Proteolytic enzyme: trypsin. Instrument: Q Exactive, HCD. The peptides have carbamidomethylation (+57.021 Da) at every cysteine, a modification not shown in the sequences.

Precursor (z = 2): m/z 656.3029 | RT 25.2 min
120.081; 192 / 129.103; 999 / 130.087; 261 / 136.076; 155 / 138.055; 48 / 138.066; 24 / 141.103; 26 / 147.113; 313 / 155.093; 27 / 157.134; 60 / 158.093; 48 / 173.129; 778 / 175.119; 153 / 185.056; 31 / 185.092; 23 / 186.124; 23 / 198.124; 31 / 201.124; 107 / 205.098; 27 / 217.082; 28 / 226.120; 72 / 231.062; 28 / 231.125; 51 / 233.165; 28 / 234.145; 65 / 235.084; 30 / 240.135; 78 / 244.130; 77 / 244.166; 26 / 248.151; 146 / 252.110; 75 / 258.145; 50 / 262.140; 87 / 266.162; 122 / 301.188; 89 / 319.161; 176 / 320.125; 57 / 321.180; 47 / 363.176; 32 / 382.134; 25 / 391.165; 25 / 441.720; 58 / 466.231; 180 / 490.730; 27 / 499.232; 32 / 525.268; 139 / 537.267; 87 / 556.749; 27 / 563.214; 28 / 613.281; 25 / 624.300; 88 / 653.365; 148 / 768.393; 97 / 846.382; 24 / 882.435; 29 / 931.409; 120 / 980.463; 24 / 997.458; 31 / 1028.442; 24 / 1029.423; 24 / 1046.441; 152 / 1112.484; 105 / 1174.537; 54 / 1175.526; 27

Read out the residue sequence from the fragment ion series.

The precursor ion at m/z 656.3029 carries charge 2+, so its neutral mass is 1310.591 Da.

We read the y series from the C-terminus, starting from water plus a proton (19.018):
y1 147.113: +128.095 = K
y2 262.140: +115.027 = D
y3 319.161: +57.021 = G
y4 466.231: +147.070 = F
y5 537.267: +71.036 = A
y6 624.300: +87.033 = S
y? 931.409: +307.109 = a gap that may be C(+57.02) + F (this step gives no order)
y? 1046.441: +115.032 = D
y? 1174.537: +128.096 = K
Step from the final y ion to the whole peptide (MH+): 137.06 = H

Here is the b series, read from the N-terminus and starting from a proton (1.007):
b2 266.162: +265.155 = a gap that may be H + K (this step gives no order)
b? 846.382: +580.220 = an unassigned stretch

Together the steps give HKD(307.109 Da)SAFGDK, with each open stretch written as its mass.

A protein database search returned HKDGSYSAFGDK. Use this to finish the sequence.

307.109 = GSY (calculated 307.117)
The whole peptide comes to 1310.589 Da, against 1310.591 measured.

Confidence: firm, 99%
Fragment annotation: immonium F = 120.081, y1-H2O = 129.103, y1-NH3 = 130.087, immonium Y = 136.076, y1 = 147.113, y2-H2O = 244.130, b2-H2O = 248.151, y2 = 262.140, b2 = 266.162, y3 = 319.161, int(FGD) = 320.125, b3-H2O = 363.176, int(AFGD) = 391.165, y4 = 466.231, y5 = 537.267, y6 = 624.300, b8 = 846.382, y9 = 931.409, y10-H2O = 1028.442, y10-NH3 = 1029.423, y10 = 1046.441, y11 = 1174.537